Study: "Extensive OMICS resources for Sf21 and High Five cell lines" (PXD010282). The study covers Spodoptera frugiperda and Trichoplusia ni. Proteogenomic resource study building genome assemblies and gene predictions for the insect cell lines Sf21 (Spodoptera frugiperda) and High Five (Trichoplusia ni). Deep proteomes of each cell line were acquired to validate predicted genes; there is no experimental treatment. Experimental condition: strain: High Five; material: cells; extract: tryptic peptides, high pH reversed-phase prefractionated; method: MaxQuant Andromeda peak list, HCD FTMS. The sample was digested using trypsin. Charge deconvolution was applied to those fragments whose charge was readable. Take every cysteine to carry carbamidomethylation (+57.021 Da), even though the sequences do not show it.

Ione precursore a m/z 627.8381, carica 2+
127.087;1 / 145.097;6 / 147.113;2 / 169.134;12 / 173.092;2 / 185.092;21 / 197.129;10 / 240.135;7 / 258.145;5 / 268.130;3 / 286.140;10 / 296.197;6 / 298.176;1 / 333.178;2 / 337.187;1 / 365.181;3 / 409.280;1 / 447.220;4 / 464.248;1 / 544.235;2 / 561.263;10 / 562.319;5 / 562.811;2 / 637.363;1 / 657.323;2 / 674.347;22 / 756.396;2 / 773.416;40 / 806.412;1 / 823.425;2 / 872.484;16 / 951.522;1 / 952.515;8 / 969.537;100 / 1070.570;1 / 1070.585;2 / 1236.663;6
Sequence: [Acetyl]-AATPVVLNNGEK, very strong
PTMs: acetylation on the N-terminus | Elemental formula: C54H91N15O19 | Monoisotopic mass: 1253.6616 Da | Mass error: +0.1 ppm | Intensity explained: 92% | Bond coverage: 9 of 11 | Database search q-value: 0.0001 | Protein: Aldose reductase-like (LOC113507907, A0A7E5X2H5) | Measured neutral mass: 1253.662 Da | Residues whose order the peaks leave open: A1-A2, G10-E11
Annotation: 147.11 -> y1, 333.18 -> y3, 447.22 -> y4, 561.26 -> y5, 674.35 -> y6, 773.42 -> y7, 872.48 -> y8, 969.54 -> y9, 1070.59 -> y10, 185.09 -> b2, 286.14 -> b3, 544.24 -> y5-NH3, 657.32 -> y6-NH3, 756.40 -> y7-NH3, 951.52 -> y9-H2O, 952.52 -> y9-NH3, 268.13 -> b3-H2O, 365.18 -> b4-H2O, 464.25 -> b5-H2O, 258.15 -> a3, 145.10 -> int. AT-CO, 169.13 -> int. PV-CO, 173.09 -> int. AT, 197.13 -> int. PV, 296.20 -> int. PVV, 298.18 -> int. TPV, 409.28 -> int. PVVL, 637.36 -> int. PVVLNN